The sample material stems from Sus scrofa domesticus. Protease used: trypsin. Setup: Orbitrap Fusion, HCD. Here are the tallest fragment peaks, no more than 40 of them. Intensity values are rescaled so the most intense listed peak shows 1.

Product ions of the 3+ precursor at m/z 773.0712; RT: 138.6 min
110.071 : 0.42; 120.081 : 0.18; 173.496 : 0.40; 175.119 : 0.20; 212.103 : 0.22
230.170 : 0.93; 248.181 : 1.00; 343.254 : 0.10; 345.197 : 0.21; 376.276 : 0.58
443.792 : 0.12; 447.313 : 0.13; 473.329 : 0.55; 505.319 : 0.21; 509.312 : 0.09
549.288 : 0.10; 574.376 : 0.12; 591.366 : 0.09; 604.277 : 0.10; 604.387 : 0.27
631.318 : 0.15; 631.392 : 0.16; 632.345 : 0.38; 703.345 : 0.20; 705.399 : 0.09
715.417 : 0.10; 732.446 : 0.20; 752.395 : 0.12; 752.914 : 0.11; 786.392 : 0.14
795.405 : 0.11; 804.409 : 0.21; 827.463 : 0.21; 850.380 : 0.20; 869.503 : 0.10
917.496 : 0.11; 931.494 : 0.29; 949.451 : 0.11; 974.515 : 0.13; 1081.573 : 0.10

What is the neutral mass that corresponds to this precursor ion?
2316.192 Da; that is (m/z − 1.00728) times 3.

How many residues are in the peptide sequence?
The peptide has 17 residues.

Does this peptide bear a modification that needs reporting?
Yes. Mods: a TMT 6/10/11-plex tag on the N-terminus, deamidation on N1, oxidation on M6 and a TMT 6/10/11-plex tag on K17.

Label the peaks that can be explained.
  230.170 tag ion
  345.197 b1
  376.276 y1
  447.313 y2
  604.277 b4
  703.345 b5
  705.399 y4
  850.380 b6
  931.494 y6
  949.451 b7

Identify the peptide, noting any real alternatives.
#1 [TMT6plex]-N[Deamidated]GDSVM[Oxidation]VLPNIPEEEAK[TMT6plex] (0.99)

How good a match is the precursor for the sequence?
theoretical_mz=773.0714; error=-0.3 ppm.

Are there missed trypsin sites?
No.

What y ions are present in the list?
y1, y2, y4 and y6.

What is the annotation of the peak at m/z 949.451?
The identity of the m/z 949.451 peak is b7: the first 7 residues (NGDSVMV), charge 1+.